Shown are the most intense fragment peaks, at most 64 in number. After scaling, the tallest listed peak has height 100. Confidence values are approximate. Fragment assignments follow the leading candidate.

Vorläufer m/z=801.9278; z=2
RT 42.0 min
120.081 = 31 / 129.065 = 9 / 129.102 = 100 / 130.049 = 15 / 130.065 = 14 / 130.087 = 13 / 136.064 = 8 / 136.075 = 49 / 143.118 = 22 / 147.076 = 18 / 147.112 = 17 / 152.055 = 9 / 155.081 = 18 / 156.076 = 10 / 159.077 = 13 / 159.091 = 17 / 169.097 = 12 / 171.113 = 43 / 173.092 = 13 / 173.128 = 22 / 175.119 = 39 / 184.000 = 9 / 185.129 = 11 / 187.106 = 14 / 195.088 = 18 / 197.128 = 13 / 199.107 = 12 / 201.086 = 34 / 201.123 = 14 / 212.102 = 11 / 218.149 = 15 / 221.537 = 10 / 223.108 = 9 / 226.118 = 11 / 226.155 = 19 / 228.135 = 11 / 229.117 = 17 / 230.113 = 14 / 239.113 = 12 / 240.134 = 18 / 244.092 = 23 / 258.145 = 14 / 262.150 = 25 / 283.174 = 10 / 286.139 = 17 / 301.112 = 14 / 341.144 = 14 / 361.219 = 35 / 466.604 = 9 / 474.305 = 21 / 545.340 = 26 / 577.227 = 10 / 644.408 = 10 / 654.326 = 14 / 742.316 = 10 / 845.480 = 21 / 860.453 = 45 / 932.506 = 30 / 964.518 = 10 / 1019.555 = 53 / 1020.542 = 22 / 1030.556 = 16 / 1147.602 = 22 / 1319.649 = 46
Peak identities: 1019.555: y10, 1319.649: y13, 171.113: b2, 175.119: y1, 361.219: y3, 932.506: y9, 545.340: y5, 262.150: y2, 143.118: a2, 1147.602: y11, 474.305: y4, 845.480: y8, 286.139: int IGD, 301.112: int GDQ, 644.408: y6
Top candidate: VAIGDQSSSNVAIVSR - high
Modifications: none
Elemental formula: C66H115N21O25
Theoretical neutral mass: 1601.8373 Da
Mass error: +2.3 ppm
Backbone bonds with an ion: 12 of 15

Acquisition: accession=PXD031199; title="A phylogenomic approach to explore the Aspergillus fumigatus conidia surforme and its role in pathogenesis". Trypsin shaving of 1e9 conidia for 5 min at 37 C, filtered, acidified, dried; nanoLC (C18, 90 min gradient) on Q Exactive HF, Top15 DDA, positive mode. Sample conditions: material: conidial surface peptides (trypsin shaving); medium: potato dextrose agar. Proteins were subjected to digestion with trypsin. For these measurements the instrument was Q Exactive HF.